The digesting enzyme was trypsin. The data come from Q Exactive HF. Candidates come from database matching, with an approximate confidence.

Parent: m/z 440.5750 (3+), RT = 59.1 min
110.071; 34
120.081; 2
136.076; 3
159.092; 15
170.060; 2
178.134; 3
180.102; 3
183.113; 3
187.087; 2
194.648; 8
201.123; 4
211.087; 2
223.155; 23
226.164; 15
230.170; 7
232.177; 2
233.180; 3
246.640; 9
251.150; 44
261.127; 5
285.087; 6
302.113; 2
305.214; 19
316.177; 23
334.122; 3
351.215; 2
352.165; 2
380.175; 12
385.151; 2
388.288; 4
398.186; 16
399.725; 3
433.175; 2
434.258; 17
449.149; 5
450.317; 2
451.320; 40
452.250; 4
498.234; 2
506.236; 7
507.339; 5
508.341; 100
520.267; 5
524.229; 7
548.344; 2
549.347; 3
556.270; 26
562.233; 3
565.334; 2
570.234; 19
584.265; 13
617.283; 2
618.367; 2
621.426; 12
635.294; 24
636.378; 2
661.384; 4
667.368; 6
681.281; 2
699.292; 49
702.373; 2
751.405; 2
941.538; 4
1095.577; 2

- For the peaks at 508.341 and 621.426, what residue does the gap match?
  The observed gap, 113.085, agrees with the residue mass of leucine or isoleucine (L/I), 113.084.

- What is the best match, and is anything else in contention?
  HLM[Oxidation]WDLGK[TMTpro]
Posterior probability: 99%

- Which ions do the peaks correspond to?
  imm(H) (110.071) | imm(W) (159.092) | a2 (223.155) | y1++ (226.164) | b2 (251.150) | int LM[Oxidation] (261.127) | int WD (302.113) | whole tag (305.214) | int M[Oxidation]W (334.122) | b3-H2O (380.175) | b3 (398.186) | int M[Oxidation]WD (449.149) | y1 (451.320) | y2 (508.341) | b4-CH4SO (520.267) | a4 (556.270) | int LM[Oxidation]WD (562.233) | b4 (584.265) | y3 (621.426) | b5-CH4SO (635.294) | b5-H2O (681.281) | b5 (699.292)

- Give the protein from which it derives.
  Succinate dehydrogenase cytochrome b560 subunit, mitochondrial (Sdhc, F7FI92), residues 134 to 141.

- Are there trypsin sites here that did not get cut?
  Missed cleavages: none.

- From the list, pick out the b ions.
  b2, b3, b4 and b5.